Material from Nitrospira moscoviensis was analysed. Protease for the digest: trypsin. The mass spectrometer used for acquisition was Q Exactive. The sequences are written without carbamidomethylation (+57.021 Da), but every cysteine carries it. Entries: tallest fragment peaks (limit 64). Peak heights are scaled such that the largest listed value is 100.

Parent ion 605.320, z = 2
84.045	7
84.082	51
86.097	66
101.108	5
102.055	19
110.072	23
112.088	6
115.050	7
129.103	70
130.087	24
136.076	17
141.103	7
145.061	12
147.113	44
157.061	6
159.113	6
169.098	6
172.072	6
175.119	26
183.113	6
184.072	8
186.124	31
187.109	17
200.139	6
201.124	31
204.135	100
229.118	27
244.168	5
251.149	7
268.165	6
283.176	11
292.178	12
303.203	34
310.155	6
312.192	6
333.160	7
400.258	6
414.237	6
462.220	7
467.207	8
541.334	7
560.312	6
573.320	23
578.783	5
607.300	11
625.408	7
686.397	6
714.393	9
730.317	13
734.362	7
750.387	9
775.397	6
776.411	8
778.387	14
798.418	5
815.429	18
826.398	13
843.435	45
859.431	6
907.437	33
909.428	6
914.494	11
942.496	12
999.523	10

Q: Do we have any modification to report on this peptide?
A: Yes, it is modified: oxidation on M3.

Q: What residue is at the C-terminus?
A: K, that is, lysine.

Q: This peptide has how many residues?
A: The peptide has 10 residues.

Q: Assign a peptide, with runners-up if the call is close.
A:
- RYM(+15.99)PTIEVGK | firm

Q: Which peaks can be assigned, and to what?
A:
ion	m/z
y2	204.135
y1-H2O	129.103
immonium L/I	86.097
immonium K-NH3	84.082
b7-CH4SO	843.435
y1	147.113
y3	303.203
b7	907.437
y2-H2O	186.124
y1-NH3	130.087
parent-CH4SO^2+	573.320
immonium E	102.055
immonium Y	136.076
y2-NH3	187.109
b6	778.387
a2	292.178
b9-CH4SO	999.523
b6-CH4SO	714.393
b3	467.207
immonium E-H2O	84.045
b5^2+	333.160
immonium R-NH3	112.088
y4-H2O	414.237
int. PTI	312.192
immonium K	101.108

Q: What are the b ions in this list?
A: b3, b5, b6 and b7.